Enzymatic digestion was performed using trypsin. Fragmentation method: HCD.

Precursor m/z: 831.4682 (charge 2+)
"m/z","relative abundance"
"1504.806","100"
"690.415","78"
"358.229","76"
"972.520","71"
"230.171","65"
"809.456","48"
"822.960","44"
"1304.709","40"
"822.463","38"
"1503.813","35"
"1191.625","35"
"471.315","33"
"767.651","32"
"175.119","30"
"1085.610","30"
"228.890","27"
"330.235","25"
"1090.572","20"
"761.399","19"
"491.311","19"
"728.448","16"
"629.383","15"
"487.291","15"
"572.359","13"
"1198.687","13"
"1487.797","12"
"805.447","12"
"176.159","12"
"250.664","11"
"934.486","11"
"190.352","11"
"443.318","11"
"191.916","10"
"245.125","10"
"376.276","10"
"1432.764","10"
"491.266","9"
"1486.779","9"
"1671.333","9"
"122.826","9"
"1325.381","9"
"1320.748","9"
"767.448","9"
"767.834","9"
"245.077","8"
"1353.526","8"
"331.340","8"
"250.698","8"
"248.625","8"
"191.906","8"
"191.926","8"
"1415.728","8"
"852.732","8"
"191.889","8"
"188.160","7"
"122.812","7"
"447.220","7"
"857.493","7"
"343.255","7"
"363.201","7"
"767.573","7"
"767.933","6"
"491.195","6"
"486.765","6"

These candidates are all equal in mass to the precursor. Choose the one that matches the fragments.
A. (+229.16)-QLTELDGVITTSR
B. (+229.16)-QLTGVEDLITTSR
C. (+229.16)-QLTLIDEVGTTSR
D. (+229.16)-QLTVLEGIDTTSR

Candidate B, (+229.16)-QLTGVEDLITTSR.

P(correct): 0.99
Assignments: 175.119 (y(1)); 363.201 (y(3)); 690.415 (y(6)); 805.447 (y(7)); 934.486 (y(8)); 1090.572 (y(10)); 1191.625 (y(11)); 1304.709 (y(12)); 358.229 (b(1)); 471.315 (b(2)); 572.359 (b(3)); 629.383 (b(4)); 728.448 (b(5)); 857.493 (b(6)); 972.520 (b(7)); 1085.610 (b(8)); 1198.687 (b(9)); 245.125 (y(2)-NH3); 447.220 (y(4)-NH3); 330.235 (a(1)); 443.318 (a(2)); 822.463 (prec-H2O(2+)); 822.960 (prec-NH3(2+)); 245.077 (int ED); 230.171 (intact tag)